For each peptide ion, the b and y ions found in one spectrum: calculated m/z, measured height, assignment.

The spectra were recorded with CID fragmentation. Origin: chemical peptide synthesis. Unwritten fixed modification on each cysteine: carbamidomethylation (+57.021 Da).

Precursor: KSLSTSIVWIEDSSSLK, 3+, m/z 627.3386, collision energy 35
216.134 1 b2
259.153 1 b5²⁺
260.197 2 y2
261.150 1 y5²⁺
329.218 1 b3
347.229 12 y3
359.211 1 b7²⁺
383.185 2 y7²⁺
408.745 8 b8²⁺
416.250 4 b4
434.261 12 y4
439.727 25 y8²⁺
501.785 34 b9²⁺
517.298 3 b5
521.293 8 y5
532.767 39 y9²⁺
558.327 47 b10²⁺
582.301 13 y10²⁺
604.330 14 b6
636.320 28 y6
638.843 3 y11²⁺
680.361 11 b12²⁺
682.359 4 y12²⁺
717.414 60 b7
723.877 22 b13²⁺
732.883 2 y13²⁺
765.362 100 y7
767.393 13 b14²⁺
776.399 8 y14²⁺
810.909 6 b15²⁺
816.483 38 b8
832.941 2 y15²⁺
867.451 9 b16²⁺
876.457 5 y16²⁺
878.447 27 y8
1002.562 27 b9
1064.526 15 y9
1115.646 4 b10
1163.594 1 y10

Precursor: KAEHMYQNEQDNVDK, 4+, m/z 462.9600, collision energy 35
147.113 2 y1
156.085 1 b4³⁺
165.095 1 b3²⁺
181.108 1 y3²⁺
199.765 1 b5³⁺
200.139 1 b2
233.624 1 b4²⁺
238.129 3 y4²⁺
254.120 1 b6³⁺
262.140 11 y2
295.643 5 y5²⁺
299.144 1 b5²⁺
329.182 4 b3
334.820 5 b8³⁺
359.672 19 y6²⁺
361.208 13 y3
377.834 100 b9³⁺
380.676 2 b6²⁺
420.521 46 b10³⁺
424.193 7 y7²⁺
444.705 21 b7²⁺
466.241 1 b4
475.251 15 y4
481.215 1 y8²⁺
496.877 7 b12³⁺
501.727 81 b8²⁺
507.553 1 y12³⁺
529.900 10 b13³⁺
545.244 1 y9²⁺
566.248 56 b9²⁺
568.242 7 b14³⁺
574.246 1 y14³⁺
590.278 65 y5
597.281 2 b5
630.277 12 b10²⁺
687.791 2 b11²⁺
718.337 41 y6
744.812 3 b12²⁺
760.345 1 b6
760.825 1 y12²⁺
794.346 1 b13²⁺
825.347 1 y13²⁺
847.379 1 y7
860.865 1 y14²⁺
888.403 1 b7

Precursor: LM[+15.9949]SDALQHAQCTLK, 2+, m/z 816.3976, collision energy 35
260.197 3 y2
261.127 3 b2
348.159 5 b3
361.245 5 y3
429.219 47 y7²⁺
463.186 9 b4
492.234 3 b9²⁺
493.248 2 y8²⁺
521.275 20 y4
534.223 15 b5
556.264 4 b10²⁺
585.308 33 y10²⁺
636.279 1 b11²⁺
642.822 5 y11²⁺
647.307 10 b6
649.334 25 y5
686.338 55 y12²⁺
686.803 55 b12²⁺
720.371 51 y6
743.345 16 b13²⁺
759.856 27 y13²⁺
775.365 100 b7
857.430 85 y7
912.424 24 b8
983.461 22 b9
985.488 35 y8
1098.572 28 y9
1111.520 21 b10
1169.609 26 y10
1271.551 9 b11
1284.636 6 y11
1371.669 28 y12
1372.598 14 b12
1485.682 12 b13

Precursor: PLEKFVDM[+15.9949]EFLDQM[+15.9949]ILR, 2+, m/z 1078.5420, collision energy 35
340.187 6 b3
401.287 2 y3
468.282 10 b4
526.284 1 y8²⁺
548.323 4 y4
553.265 1 b9²⁺
615.350 9 b5
664.323 1 y10²⁺
676.381 36 y5
683.342 1 b11²⁺
714.419 19 b6
771.371 1 y12²⁺
791.408 15 y6
829.445 100 b7
844.905 1 y13²⁺
878.402 3 b14²⁺
904.492 12 y7
934.944 2 b15²⁺
976.481 5 b8
991.486 2 b16²⁺
1030.016 4 y16²⁺
1051.560 18 y8
1105.523 6 b9
1180.603 6 y9
1252.592 5 b10
1327.638 63 y10
1365.676 8 b11
1442.665 12 y11
1480.703 20 b12
1541.734 7 y12
1608.761 2 b13
1688.802 5 y13
1755.797 1 b14
1816.897 1 y14
1868.881 1 b15
1981.965 1 b16